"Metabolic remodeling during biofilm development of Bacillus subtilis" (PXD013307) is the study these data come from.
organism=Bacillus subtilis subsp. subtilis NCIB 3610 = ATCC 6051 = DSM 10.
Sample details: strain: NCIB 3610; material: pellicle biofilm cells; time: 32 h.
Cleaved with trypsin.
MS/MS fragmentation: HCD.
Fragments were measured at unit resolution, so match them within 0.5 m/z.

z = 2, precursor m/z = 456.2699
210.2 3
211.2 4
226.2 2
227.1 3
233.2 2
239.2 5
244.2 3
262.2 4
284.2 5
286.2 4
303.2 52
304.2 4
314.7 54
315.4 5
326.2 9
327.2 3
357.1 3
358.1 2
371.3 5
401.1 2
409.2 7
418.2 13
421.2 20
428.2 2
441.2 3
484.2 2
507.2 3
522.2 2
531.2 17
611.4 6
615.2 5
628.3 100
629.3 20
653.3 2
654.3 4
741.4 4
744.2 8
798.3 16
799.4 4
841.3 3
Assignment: LGLPLDQR
Confidence: 99%
Modifications: none; Molecular formula: C40H70N12O12; Calculated monoisotopic mass: 910.5236 Da; Precursor error: +1.8 ppm; Matched intensity: 70%; From protein: Putative teichuronic acid biosynthesis glycosyltransferase TuaC (tuaC, O32272); Protein's organism: Bacillus subtilis; Observed mass: 910.525 Da
Fragment annotation:
  284.2 b3+
  286.2 y2-NH3+
  303.2 y2+
  314.7 y5++
  401.1 y3-NH3+
  418.2 y3+
  531.2 y4+
  628.3 y5+
  629.3 y5+ iso1
  741.4 y6+
  798.3 y7+
  799.4 y7+ iso1